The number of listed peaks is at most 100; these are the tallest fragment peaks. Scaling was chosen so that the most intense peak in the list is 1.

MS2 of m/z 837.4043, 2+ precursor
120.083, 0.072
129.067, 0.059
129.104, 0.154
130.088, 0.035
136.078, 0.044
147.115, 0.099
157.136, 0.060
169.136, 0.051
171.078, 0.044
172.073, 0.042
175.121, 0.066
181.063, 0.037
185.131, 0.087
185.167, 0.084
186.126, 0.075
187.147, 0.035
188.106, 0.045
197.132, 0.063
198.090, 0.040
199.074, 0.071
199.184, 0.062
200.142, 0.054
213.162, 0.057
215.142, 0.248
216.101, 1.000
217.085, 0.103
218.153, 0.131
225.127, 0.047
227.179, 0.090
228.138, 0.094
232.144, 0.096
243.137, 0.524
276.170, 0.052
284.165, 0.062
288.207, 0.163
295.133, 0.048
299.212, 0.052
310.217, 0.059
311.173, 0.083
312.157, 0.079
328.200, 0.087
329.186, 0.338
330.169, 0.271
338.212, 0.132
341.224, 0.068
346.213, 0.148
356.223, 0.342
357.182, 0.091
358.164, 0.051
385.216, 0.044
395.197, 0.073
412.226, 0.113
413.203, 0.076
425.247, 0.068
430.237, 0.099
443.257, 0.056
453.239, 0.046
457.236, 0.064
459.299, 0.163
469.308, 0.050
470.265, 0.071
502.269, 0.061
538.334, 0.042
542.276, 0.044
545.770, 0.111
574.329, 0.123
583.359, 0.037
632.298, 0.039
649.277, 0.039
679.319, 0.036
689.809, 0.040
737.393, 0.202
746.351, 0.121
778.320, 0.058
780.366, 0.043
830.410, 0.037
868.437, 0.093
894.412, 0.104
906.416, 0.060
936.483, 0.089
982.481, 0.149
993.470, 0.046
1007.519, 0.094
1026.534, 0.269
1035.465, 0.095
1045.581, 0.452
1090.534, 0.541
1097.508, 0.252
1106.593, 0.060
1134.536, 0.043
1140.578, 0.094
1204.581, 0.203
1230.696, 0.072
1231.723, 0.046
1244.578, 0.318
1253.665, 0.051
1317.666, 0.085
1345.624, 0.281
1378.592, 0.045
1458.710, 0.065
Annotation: y1+ +K 147.115 | y2+ +A 218.153 | y3+ +Q 346.213 | y4+ +I 459.299 | y5+ +D 574.329 | y6+ +Y 737.393 | y7+ +M 868.437 | y8+ +N 982.481 | y9+ +D 1097.508 | y10+ +F 1244.578 | y11+ +T 1345.624 | y12+ +L 1458.710 | b2+ +TN 216.101 | b3+ +L 329.186 | b4+ +T 430.237 | y1-H2O+ 129.104 | y1-NH3+ 130.088 | y2-H2O+ 200.142 | y3-H2O+ 328.200 | b2-H2O+ 198.090 | b2-NH3+ 199.074 | b3-H2O+ 311.173 | b3-NH3+ 312.157 | b4-H2O+ 412.226 | a2+ 188.106 | internal DIQ 357.182 | imm(F) 120.083 | imm(Y) 136.078
Interpretation: TNLTFDNMYDIQAK (confident, 99%)
Modified residues: none; Chemical formula: C73H112N18O25S; Share of listed intensity explained: 39%; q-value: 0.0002; From protein: LCP family protein (RAK27_08150, A0AAW9K4K3); Position in protein: 247-260

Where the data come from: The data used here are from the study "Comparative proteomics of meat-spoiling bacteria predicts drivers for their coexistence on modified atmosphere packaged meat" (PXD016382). Sample conditions: material: bacterial cells; medium: meat simulation medium; time: exponential growth phase. Enzyme used for proteolysis: trypsin. Fragmentation: HCD; instrument: Q Exactive HF-X.